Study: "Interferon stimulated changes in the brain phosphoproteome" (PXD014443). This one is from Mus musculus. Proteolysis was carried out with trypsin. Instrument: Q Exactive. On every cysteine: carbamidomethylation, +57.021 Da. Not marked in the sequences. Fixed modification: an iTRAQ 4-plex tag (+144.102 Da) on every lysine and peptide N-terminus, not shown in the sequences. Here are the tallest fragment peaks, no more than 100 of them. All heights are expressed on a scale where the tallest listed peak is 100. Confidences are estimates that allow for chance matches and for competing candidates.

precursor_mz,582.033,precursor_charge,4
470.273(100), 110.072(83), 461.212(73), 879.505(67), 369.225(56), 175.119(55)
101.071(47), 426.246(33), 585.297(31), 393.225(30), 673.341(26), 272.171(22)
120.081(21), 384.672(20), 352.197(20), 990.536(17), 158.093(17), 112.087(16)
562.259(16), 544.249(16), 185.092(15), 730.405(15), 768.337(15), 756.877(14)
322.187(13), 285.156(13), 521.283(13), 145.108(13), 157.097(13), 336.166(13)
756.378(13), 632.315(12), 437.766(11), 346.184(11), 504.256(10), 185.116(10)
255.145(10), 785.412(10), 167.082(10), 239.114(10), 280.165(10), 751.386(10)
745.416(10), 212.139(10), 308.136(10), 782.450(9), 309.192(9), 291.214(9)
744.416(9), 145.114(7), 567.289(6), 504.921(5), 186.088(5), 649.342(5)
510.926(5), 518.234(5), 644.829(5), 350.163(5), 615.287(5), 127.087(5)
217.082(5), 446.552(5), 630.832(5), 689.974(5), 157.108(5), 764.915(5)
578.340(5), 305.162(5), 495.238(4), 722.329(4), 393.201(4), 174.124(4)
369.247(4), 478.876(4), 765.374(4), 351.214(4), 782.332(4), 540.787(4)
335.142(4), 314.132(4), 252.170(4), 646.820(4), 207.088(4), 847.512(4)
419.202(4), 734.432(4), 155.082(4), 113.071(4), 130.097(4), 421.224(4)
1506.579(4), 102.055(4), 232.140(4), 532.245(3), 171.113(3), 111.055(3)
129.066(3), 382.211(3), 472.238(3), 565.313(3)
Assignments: 175.119: y1 +R, 272.171: y2 +P, 369.225: y3 +P, 185.116: y3++, 470.273: y4 +T, 585.297: y5 +D, 785.412: y7 +SI, 730.405: y14++, 232.140: b1 +S, 346.184: b3 +GG, 461.212: b4 +D, 562.259: b5 +T, 350.163: b6++ +H, 722.329: b13++, 157.108: y1-H2O, 158.093: y1-NH3, 255.145: y2-NH3, 351.214: y3-H2O, 352.197: y3-NH3, 567.289: y5-H2O, 764.915: y15-H3PO4++, 544.249: b5-H2O, 768.337: b7-H3PO4, 384.672: b7-H3PO4++, 644.829: b12-H3PO4++, 673.341: b13-H3PO4++, 127.087: GP-CO internal, 155.082: GP internal, 157.097: PS-CO internal, 167.082: PS-H2O internal, 171.113: GL internal, 185.092: PS internal, 217.082: DT internal, 239.114: TH internal, 314.132: DTP internal, 578.340: PPRGLG internal, 110.072: H immonium, 112.087: R-NH3 immonium, 145.108: whole tag
Proposed peptide: SGGDTHS(+79.97)PPRGLGPSIDTPPR
Probability: 0.99
Mods: phosphorylation on S7
Elemental formula: C92[13C]3H154N30[15N]O35P
Monoisotopic mass: 2324.1032 Da
Intensity explained: 57%
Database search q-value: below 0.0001
Protein match: SLIT-ROBO Rho GTPase-activating protein 3 (Srgap3, Q812A2)
Position in protein: 868-888
Protein's organism: Mus musculus
Residues the ladder does not order: P8-G13, S15-I16